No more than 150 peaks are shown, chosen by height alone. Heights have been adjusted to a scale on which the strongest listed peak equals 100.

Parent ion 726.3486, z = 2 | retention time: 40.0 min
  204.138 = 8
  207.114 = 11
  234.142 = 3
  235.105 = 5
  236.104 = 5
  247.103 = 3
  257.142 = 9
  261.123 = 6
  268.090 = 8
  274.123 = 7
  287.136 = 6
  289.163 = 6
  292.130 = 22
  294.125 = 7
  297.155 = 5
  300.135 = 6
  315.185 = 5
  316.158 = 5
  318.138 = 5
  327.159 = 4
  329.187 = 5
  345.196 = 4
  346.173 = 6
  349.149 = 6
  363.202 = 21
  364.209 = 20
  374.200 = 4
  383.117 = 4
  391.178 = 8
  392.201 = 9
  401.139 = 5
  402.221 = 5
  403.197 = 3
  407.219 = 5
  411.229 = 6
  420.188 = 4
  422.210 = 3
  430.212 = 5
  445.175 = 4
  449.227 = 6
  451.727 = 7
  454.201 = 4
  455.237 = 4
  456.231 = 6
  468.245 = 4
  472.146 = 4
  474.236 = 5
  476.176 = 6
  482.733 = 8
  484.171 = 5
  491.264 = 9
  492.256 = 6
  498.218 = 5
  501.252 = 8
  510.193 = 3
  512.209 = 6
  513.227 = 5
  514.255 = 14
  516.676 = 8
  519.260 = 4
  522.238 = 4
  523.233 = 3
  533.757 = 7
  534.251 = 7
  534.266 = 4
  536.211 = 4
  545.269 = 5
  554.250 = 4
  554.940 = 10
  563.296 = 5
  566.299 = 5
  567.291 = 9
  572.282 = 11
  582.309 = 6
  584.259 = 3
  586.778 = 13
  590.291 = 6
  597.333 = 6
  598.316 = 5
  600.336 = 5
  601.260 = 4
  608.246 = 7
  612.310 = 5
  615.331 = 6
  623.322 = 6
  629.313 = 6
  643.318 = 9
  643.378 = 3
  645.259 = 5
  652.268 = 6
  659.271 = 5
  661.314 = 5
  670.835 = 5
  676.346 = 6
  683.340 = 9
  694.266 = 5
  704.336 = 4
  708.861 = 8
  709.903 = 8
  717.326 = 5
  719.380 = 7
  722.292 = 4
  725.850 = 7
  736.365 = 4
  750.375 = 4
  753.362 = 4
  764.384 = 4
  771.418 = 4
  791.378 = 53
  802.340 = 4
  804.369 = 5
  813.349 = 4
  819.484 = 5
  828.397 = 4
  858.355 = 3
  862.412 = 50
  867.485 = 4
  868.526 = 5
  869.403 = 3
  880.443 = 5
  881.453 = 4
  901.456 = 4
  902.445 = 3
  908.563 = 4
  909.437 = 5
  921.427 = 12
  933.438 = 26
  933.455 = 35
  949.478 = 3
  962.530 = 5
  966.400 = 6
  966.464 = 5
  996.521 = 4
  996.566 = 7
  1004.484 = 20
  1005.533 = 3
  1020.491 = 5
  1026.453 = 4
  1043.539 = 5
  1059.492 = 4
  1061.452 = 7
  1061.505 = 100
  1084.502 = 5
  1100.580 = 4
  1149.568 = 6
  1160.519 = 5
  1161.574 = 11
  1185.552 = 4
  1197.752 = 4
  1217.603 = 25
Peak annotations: y2 at 204.138, a2 at 207.114, b2 at 235.105, b3-H2O at 274.123, b3 at 292.130, internal-AYN at 349.149, internal-AAYN at 420.188, b5-H2O at 430.212, a6 at 491.264, b6-H2O at 501.252, b6 at 519.260, b7-H2O at 572.282, b7 at 590.291, b8-H2O at 643.318, y6 at 791.378, y7 at 862.412, b10-NH3 at 921.427, y8 at 933.455, y9 at 1004.484, y10 at 1061.505, y12 at 1217.603
Possible identities:
- SFGVGAAAYNYFGK | firm
Mods: none; Formula: C69H94N16O19; Theoretical neutral mass: 1450.6881 Da; Share of listed intensity explained: 36%; Source protein: Penicillin-binding protein 1A (pbpY, A0A0H3C958); Protein positions: 182-195; Protein's organism: Caulobacter vibrioides; Order not shown by the fragments: S1-F2, Y9-F12, G13-K14

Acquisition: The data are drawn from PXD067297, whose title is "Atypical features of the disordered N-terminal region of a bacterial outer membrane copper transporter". Sample source (organism): Caulobacter vibrioides NA1000. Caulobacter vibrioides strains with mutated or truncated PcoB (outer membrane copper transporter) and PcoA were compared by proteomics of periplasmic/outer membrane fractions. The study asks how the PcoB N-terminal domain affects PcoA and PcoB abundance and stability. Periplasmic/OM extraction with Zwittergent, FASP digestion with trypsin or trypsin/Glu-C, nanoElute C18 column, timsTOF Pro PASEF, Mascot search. Experimental condition: strain: NA1000; medium: PYE. Proteolysis was carried out with trypsin. Spectra were acquired on timsTOF Pro.